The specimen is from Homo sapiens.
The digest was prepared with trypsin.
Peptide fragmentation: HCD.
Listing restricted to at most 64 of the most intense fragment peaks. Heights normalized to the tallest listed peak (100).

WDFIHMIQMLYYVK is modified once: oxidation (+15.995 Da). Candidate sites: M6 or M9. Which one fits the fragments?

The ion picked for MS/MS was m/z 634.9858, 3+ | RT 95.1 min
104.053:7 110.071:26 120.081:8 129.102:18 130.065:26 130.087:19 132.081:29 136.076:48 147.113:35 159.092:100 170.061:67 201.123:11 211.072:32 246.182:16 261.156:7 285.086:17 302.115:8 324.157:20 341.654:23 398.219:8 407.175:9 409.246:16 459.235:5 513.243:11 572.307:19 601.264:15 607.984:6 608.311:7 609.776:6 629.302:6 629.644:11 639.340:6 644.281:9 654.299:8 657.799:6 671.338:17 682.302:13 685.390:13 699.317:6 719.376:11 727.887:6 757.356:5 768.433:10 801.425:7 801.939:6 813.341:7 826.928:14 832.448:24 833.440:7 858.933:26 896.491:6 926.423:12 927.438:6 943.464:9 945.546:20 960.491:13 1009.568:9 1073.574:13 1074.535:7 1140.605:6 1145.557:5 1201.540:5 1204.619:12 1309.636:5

Compatible with b7 at 943.464, y7 at 960.491 and y8 at 1073.574: M9. Not compatible: M6. Site assignment: M9 (WDFIHMIQM[Oxidation]LYYVK).

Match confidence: 90%
Peak labels:
m/z 147.113: y1
m/z 246.182: y2
m/z 409.246: y3
m/z 572.307: y4
m/z 685.390: y5
m/z 960.491: y7
m/z 1073.574: y8
m/z 1204.619: y9
m/z 671.338: y10^2
m/z 727.887: y11^2
m/z 801.425: y12^2
m/z 858.933: y13^2
m/z 302.115: b2
m/z 699.317: b5
m/z 943.464: b7
m/z 609.776: b9^2
m/z 129.102: y1-18
m/z 130.087: y1-17
m/z 768.433: y6-64
m/z 896.491: y7-64
m/z 639.340: y10-64^2
m/z 719.376: y11-17^2
m/z 826.928: y13-64^2
m/z 1201.540: b9-17
m/z 601.264: b9-17^2
m/z 657.799: b10-17^2
m/z 629.302: parent-17^3
m/z 398.219: internal FIH
m/z 104.053: Imm-M
m/z 110.071: Imm-H
m/z 120.081: Imm-F
m/z 136.076: Imm-Y
m/z 159.092: Imm-W